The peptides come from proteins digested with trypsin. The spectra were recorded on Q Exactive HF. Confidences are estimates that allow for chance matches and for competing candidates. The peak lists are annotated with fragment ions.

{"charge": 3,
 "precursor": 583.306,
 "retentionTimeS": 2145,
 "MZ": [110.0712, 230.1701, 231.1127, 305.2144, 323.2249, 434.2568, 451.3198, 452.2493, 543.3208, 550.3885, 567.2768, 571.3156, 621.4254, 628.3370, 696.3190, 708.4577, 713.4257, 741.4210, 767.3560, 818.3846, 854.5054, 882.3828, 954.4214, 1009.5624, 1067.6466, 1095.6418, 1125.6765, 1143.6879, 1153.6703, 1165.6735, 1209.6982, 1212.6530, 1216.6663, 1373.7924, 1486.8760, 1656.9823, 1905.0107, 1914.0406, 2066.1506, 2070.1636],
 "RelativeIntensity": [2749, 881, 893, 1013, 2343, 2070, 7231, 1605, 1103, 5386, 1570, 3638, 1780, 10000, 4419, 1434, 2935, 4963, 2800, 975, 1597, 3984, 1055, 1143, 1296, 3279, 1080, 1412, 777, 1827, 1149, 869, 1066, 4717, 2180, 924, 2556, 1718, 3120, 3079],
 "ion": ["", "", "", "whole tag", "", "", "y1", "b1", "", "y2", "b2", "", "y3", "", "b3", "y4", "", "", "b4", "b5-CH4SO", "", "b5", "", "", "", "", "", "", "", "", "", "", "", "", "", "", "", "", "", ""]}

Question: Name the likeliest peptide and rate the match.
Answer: (+304.21)-M(+15.99)DEADASSAVK(+304.21)
How sure: 99%

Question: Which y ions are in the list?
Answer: y1, y2, y3 and y4.